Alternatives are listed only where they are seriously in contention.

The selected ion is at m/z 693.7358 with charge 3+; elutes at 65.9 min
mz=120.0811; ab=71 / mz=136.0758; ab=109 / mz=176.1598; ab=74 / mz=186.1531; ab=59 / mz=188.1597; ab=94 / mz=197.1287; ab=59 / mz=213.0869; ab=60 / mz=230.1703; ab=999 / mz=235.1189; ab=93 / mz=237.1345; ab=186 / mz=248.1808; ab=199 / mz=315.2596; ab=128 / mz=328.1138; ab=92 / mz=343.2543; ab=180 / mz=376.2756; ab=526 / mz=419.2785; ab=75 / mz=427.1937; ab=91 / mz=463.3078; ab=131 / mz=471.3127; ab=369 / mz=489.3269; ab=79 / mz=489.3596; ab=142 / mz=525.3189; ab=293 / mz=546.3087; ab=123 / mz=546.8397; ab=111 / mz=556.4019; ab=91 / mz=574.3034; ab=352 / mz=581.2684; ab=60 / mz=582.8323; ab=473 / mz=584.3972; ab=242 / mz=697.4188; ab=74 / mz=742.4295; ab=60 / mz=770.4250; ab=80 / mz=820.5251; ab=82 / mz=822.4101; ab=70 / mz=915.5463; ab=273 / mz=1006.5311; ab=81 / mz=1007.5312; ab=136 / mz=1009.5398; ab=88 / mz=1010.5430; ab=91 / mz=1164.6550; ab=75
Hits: {"(+229.16)-IQIPRPDDPSNQIK(+229.16)": "almost certain, 99%"}
Protein match: Vigilin (Hdlbp, Q8VDJ3); Measured neutral mass: 2078.186 Da
Assignments: 376.2756 -> y1+ +K(+229.16); 489.3596 -> y2+ +I; 915.5463 -> y6+; 343.2543 -> b1+ +(+229.16)-I; 471.3127 -> b2+ +Q; 584.3972 -> b3+ +I; 419.2785 -> b5++ +PR; 525.3189 -> b7++ +PD; 1164.6550 -> b8+ +D; 582.8323 -> b8++; 820.5251 -> b5-NH3+; 315.2596 -> a1+; 556.4019 -> a3+; 213.0869 -> internal PD; 328.1138 -> internal PDD; 427.1937 -> internal PSNQ; 581.2684 -> internal PRPDD; 230.1703 -> tag ion

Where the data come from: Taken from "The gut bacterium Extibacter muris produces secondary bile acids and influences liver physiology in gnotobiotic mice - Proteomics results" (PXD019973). The material is from Mus musculus. Experimental condition: material: liver. Proteins were cut into peptides with trypsin. Measurements were performed with Q Exactive HF as the instrument.